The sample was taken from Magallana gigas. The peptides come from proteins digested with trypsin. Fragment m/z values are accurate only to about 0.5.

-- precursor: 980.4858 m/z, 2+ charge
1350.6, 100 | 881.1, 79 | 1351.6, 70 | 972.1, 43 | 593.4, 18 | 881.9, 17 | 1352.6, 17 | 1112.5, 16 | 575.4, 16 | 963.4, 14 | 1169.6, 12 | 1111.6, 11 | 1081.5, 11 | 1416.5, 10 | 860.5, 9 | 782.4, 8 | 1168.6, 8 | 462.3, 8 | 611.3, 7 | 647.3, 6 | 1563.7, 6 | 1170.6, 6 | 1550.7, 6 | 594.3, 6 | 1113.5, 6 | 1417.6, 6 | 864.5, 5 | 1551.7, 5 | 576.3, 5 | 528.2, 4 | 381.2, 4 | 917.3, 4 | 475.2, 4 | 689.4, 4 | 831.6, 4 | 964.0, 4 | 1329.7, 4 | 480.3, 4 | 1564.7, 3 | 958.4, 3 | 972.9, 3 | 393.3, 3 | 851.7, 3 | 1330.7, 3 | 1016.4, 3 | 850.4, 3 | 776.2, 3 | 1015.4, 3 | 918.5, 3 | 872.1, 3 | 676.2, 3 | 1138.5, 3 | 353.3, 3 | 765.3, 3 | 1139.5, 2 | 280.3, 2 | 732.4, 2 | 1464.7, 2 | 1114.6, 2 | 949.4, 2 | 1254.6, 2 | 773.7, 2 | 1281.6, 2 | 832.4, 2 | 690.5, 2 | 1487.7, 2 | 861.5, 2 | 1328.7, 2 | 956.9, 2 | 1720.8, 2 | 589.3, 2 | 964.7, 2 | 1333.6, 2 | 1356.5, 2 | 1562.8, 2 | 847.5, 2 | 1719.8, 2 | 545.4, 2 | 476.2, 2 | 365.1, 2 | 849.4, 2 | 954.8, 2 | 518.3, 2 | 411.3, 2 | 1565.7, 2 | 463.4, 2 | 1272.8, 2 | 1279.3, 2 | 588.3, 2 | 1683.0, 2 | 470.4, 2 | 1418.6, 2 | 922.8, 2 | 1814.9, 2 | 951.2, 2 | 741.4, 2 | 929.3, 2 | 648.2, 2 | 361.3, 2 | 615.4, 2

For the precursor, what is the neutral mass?
Subtract 1.00728 from the m/z and multiply the result by 2: 1958.957 Da.

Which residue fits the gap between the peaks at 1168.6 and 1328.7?
Peak-to-peak difference 160.1; matches cysteine (C) with carbamidomethylation, residue mass 160.0.

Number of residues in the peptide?
It contains 18 residues.

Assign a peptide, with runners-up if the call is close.
- QIGVFSC[+57.0215]GPPPMTLNVDK (firm)

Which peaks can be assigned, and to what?
475.2 = y4, 588.3 = y5, 689.4 = y6, 917.3 = y8, 1111.6 = y10, 1168.6 = y11, 1328.7 = y12, 782.4 = y14(2+), 381.2 = b4-NH3, 528.2 = b5-NH3, 1254.6 = b12-NH3, 1112.5 = a11, 690.5 = y6 M+1